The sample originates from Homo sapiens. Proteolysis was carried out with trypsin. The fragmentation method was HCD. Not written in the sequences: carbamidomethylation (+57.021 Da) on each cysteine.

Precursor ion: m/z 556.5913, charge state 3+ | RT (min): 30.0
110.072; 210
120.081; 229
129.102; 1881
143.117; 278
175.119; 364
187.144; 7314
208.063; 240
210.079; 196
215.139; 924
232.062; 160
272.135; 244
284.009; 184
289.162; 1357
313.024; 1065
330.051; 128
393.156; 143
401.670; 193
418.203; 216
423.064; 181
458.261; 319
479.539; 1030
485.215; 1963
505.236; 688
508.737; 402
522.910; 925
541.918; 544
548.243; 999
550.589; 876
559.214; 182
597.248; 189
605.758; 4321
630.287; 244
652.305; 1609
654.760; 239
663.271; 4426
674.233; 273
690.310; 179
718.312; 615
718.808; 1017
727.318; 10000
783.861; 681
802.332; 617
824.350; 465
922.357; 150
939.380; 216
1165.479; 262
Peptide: TLKDDRN(deam)GDFSENR [99%]
PTMs: deamidation on N7
Calculated mass: 1666.7547 Da
Precursor error: -1.6 ppm
Order not fixed by the main ion series: G8-D9
Explained peaks: 120.081 is F immonium; 175.119 is y1; 187.144 is a2; 215.139 is b2; 272.135 is y2-17; 289.162 is y2; 418.203 is y3; 458.261 is b4; 485.215 is y12(3+); 505.236 is y4; 508.737 is b9(2+); 522.910 is y13(3+); 548.243 is y9(2+); 550.589 is precursor-18(3+); 597.248 is y10-17(2+); 605.758 is y10(2+); 652.305 is y5; 654.760 is y11-17(2+); 663.271 is y11(2+); 690.310 is b12(2+); 718.312 is y12-18(2+); 718.808 is y12-17(2+); 727.318 is y12(2+); 783.861 is y13(2+); 824.350 is y7; 922.357 is y8-17; 939.380 is y8